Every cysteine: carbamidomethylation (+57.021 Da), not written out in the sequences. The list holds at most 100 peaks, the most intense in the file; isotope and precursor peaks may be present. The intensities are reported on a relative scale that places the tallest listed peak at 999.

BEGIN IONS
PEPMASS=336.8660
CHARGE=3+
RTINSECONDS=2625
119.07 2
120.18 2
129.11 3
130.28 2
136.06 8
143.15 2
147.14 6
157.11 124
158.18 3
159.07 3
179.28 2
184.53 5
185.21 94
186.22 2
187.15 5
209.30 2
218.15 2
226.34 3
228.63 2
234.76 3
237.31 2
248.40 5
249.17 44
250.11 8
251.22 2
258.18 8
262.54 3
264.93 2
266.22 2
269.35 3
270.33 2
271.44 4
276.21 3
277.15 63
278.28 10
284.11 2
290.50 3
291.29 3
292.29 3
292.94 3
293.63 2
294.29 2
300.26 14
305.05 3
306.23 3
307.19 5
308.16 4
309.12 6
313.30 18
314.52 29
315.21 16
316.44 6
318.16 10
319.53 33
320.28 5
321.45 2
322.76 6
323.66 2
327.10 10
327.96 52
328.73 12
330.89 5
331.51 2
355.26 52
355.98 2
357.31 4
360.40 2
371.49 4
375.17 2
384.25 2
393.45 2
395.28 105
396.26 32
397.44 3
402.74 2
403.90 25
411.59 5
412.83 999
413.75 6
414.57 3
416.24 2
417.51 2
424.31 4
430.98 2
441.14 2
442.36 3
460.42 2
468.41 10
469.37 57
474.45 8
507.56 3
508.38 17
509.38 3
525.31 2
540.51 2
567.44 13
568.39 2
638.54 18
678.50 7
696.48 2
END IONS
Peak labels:
  412.83 y8++
  185.21 b2
  469.37 y9++
  355.26 y7++
  403.90 y8-H2O++
Sequences that fit:
  ALDAAVHLAK	high
Modifications: none | Precursor mass error: -0.2 ppm | Explained intensity: 58% | Precursor neutral mass: 1007.576 Da | Order not fixed by the main ion series: A4-K10

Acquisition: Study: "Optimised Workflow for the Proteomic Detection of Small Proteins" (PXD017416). Source organism: Bacillus subtilis subsp. subtilis str. 168. The proteins underwent trypsin digestion. Fragment ions were generated by CID. The fragment scans are low resolution (about ±0.5 m/z).